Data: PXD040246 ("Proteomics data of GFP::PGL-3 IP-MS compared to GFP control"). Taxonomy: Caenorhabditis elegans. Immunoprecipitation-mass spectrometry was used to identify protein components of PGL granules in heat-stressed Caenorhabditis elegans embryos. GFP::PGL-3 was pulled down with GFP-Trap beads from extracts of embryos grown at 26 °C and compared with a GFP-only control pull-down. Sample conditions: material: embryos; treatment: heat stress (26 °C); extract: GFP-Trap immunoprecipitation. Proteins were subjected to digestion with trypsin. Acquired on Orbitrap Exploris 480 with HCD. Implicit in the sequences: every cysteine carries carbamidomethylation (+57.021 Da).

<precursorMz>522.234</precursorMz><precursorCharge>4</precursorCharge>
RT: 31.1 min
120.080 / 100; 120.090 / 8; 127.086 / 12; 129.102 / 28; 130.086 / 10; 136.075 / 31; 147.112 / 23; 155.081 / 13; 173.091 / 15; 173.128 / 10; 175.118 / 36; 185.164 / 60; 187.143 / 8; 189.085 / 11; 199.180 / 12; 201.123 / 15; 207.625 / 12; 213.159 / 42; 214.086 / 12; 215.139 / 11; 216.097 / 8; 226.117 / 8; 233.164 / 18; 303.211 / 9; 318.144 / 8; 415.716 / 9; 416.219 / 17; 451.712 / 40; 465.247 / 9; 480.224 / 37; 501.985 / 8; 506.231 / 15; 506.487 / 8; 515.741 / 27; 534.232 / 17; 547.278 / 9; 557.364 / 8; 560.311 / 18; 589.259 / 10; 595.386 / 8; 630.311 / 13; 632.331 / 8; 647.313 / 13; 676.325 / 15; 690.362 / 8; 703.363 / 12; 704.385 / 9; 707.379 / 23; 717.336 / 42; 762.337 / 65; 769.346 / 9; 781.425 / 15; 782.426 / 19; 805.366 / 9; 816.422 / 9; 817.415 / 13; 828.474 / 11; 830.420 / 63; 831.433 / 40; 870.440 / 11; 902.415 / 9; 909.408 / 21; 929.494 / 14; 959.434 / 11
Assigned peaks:
- 175.118: y1 +R
- 303.211: y2 +K
- 547.278: y4 +DE
- 676.325: y5 +E
- 226.117: y5^3
- 805.366: y6 +E
- 902.415: y7 +P
- 451.712: y7^2
- 959.434: y8 +G
- 480.224: y8^2
- 515.741: y9^2 +A
- 589.259: y10^2 +M[+15.9949]
- 534.232: b4
- 647.313: b5 +L
- 762.337: b6 +D
- 909.408: b7 +F
- 207.625: y3-H2O^2
- 506.231: a4
- 120.080: Imm-F
Proposed peptide: FRDDLDFM[+15.9949]AGPEEDEKR
Conf.: very high
Calculated monoisotopic mass: 2084.9109 Da
Bonds covered: 12 of 16
Protein's organism: Caenorhabditis elegans
Measured neutral mass: 2084.907 Da
Order taken from the database: F1-D4, D14-E15